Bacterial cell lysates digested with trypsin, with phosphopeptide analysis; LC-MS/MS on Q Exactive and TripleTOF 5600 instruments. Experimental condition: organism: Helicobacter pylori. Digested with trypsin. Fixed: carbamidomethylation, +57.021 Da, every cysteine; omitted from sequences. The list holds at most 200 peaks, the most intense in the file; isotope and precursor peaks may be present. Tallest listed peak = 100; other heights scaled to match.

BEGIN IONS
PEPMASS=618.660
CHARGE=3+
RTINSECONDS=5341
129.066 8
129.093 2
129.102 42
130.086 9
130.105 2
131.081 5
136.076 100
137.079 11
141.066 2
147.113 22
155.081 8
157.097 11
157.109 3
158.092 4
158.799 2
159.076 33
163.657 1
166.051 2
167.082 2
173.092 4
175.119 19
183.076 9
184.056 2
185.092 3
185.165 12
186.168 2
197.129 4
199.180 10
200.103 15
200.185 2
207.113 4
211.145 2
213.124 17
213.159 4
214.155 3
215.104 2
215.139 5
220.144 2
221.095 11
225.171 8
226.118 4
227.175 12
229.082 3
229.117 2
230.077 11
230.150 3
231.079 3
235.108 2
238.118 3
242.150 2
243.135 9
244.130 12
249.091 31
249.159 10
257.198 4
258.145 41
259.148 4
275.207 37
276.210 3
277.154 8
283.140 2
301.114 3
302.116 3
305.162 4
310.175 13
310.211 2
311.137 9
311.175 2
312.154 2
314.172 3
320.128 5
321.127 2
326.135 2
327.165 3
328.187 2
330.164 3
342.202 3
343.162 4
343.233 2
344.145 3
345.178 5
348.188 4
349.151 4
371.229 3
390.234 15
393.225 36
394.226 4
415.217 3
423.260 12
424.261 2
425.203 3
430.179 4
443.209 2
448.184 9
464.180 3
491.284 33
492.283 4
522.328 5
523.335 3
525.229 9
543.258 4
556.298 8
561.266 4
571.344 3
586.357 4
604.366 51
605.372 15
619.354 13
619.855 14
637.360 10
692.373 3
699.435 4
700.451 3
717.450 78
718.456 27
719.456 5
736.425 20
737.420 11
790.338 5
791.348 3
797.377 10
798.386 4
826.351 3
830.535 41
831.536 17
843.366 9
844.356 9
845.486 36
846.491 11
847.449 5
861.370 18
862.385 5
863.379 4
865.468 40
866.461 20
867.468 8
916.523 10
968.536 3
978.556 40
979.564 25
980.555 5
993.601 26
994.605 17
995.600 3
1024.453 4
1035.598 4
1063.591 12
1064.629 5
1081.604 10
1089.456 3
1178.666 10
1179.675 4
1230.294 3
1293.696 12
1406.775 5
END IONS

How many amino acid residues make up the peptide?
Residues: 16.

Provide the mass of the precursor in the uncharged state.
By the relation M = (m/z − 1.00728) × 3, M is 1852.958 Da.

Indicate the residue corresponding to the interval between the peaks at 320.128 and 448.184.
For a gap of 128.056, the match is glutamine (Q), with residue mass 128.059.

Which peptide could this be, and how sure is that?
* M[Oxidation]TAQLDNAYILLTDKK: 99%

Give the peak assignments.
129.102 (y1-18); 130.086 (y1-17); 130.105 (y1-18 iso1); 136.076 (imm Y); 137.079 (imm Y iso1); 147.113 (y1); 155.081 (int. TA-18); 173.092 (int. TA); 185.092 (b2-64); 197.129 (int. LT-18); 199.180 (int. IL-28); 200.103 (int. AQ); 200.185 (int. IL-28 iso1); 207.113 (int. AY-28); 214.155 (int. QL-28); 215.139 (int. LT); 221.095 (a2); 227.175 (int. IL); 229.117 (int. LD); 230.077 (int. DN); 231.079 (int. DN iso1); 235.108 (int. AY); 242.150 (int. QL); 244.130 (int. DK); 249.091 (b2); 249.159 (int. YI-28); 257.198 (y2-18); 275.207 (y2); 276.210 (y2 iso1); 277.154 (int. YI); 301.114 (int. DNA); 312.154 (int. LTD-18); 320.128 (b3); 321.127 (b3 iso1); 327.165 (int. TDK-18); 330.164 (int. LTD); 343.162 (int. LDN); 345.178 (int. TDK); 349.151 (int. NAY); 390.234 (y3); 430.179 (b4-18); 448.184 (b4); 464.180 (int. DNAY); 491.284 (y4); 492.283 (y4 iso1); 543.258 (b5-18); 561.266 (b5); 586.357 (y5-18); 604.366 (y5); 605.372 (y5 iso1); 699.435 (y6-18); 717.450 (y6); 718.456 (y6 iso1); 719.456 (y6 iso2); 790.338 (b7); 791.348 (b7 iso1); 797.377 (b8-64); 798.386 (b8-64 iso1); 830.535 (y7); 831.536 (y7 iso1); 843.366 (b8-18); 844.356 (b8-17); 861.370 (b8); 993.601 (y8); 994.605 (y8 iso1); 995.600 (y8 iso2); 1024.453 (b9); 1064.629 (y9); 1178.666 (y10); 1179.675 (y10 iso1); 1293.696 (y11); 1406.775 (y12)
Apparently also in the isolation window: TGVIEVDVLYK (2+, m/z 618.35): 159.076 (b2); 258.145 (b3); 310.175 (y2); 371.229 (b4); 423.260 (y3); 522.328 (y4); 637.360 (y5); 736.425 (y6); 865.468 (y7); 978.556 (y8)